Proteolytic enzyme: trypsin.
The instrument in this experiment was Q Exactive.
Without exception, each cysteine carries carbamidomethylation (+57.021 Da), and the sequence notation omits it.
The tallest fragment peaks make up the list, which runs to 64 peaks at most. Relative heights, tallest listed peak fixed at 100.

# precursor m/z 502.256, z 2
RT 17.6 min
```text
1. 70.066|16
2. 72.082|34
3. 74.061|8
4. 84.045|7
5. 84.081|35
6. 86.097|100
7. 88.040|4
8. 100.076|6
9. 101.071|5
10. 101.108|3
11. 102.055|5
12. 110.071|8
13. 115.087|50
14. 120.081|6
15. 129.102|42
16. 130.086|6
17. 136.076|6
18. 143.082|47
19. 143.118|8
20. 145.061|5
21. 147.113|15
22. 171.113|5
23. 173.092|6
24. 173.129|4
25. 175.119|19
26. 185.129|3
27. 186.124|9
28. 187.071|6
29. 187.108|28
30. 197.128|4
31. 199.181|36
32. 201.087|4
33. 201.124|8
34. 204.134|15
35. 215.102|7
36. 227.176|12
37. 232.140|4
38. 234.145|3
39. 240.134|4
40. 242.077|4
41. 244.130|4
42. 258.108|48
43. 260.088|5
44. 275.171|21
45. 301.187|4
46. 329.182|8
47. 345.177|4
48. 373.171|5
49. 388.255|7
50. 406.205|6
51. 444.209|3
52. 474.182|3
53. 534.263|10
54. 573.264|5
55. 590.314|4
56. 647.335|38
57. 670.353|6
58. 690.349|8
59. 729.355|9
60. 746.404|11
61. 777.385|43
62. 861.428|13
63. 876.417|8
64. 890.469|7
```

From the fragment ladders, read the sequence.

The precursor is at m/z 502.256, its charge is 2+, and its neutral mass is 1002.497 Da.

y ladder as read from the C-terminus, with water plus a proton (19.018) as the base:
y1 147.113: +128.095 = K
y2 204.134: +57.021 = G
y3 275.171: +71.037 = A
y4 388.255: +113.084 = L/I
y6 590.314: +202.059 = a gap, perhaps A + M, or D + S
y7 647.335: +57.021 = G
y8 746.404: +99.069 = V
y9 861.428: +115.024 = D
MH+ - last y ion: 142.08 = tentatively A + A

b ladder as read from the N-terminus, with a proton (1.007) as the base:
b2 143.082: +142.075 = tentatively A + A
b3 258.108: +115.026 = D

So far the sequence reads <142.075>DVG<202.059>LAGK, with masses in place of the unread parts. Leu and Ile weigh the same, so both are written L.

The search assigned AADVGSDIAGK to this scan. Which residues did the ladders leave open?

142.075 Da is AA, whose residues add up to 142.074.
202.059 Da is SD, whose residues add up to 202.059.
Its calculated mass is 1002.498 Da, and the precursor gives 1002.497.

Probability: 0.99
Fragment ions: 147.113 y1 | 204.134 y2 | 275.171 y3 | 388.255 y4 | 590.314 y6 | 647.335 y7 | 746.404 y8 | 861.428 y9 | 143.082 b2 | 258.108 b3 | 129.102 y1-H2O | 130.086 y1-NH3 | 186.124 y2-H2O | 187.108 y2-NH3 | 115.087 a2 | 145.061 internal-GS | 185.129 internal-IA | 187.071 internal-AD | 215.102 internal-DV | 242.077 internal-GSD-H2O | 244.130 internal-VGS | 260.088 internal-GSD | 373.171 internal-GSDI | 72.082 immonium V | 84.081 immonium K-NH3 | 86.097 immonium L/I | 88.040 immonium D | 101.108 immonium K